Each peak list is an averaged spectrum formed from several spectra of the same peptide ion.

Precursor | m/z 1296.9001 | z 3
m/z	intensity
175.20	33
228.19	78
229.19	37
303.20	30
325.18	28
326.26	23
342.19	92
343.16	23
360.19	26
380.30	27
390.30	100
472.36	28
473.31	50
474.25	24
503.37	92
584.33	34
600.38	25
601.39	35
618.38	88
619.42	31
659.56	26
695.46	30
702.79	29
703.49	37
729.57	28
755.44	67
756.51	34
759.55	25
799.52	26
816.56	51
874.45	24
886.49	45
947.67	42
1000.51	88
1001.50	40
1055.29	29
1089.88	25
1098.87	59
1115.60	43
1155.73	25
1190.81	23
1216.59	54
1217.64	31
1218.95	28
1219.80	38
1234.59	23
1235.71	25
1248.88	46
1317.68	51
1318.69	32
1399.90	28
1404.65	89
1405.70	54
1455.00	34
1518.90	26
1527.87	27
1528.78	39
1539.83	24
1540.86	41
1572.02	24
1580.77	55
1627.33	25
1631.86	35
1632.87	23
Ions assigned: 175.20 y1 +R | 303.20 y2 +Q | 390.30 y3 +S | 503.37 y4 +I | 618.38 y5 +D | 755.44 y6 +H | 886.49 y7 +M | 1000.51 y8 +N | 1115.60 y9 +D | 1216.59 y10 +T | 1317.68 y11 +T | 659.56 y11²⁺ | 1404.65 y12 +S | 702.79 y12²⁺ | 759.55 y13²⁺ +L | 874.45 y15²⁺ +DN(+0.98) | 1055.29 y18²⁺ +SQF | 1098.87 y19²⁺ +S | 1155.73 y20²⁺ +L | 1219.80 y22²⁺ +GA | 1399.90 y25²⁺ +DNM | 1580.77 y28²⁺ +SFQ | 228.19 b2 +LN | 342.19 b3 +N | 473.31 b4 +M | 601.39 b5 +Q | 816.56 b7 +QS | 600.38 y5-H2O | 325.18 b3-NH3 | 584.33 b5-NH3 | 1627.33 b29-H2O²⁺ | 619.42 y5 M+1 | 756.51 y6 M+1 | 1001.50 y8 M+1 | 1217.64 y10 M+1 | 1318.69 y11 M+1 | 1405.70 y12 M+1
Match: LNNMQQSFQDNMGALSSQFDN(+0.98)LSTTDNMHDISQR (moderate); LNNMQQSFQDNMGALSSQ(+0.98)FDNLSTTDNMHDISQR (very weak); LNNMQQSFQDNMGALSSQFDNLSTTDN(+0.98)MHDISQR (very weak)

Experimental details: The sample material stems from Zea mays. Fragmentation used: HCD. Fragment m/z values are accurate only to about 0.5.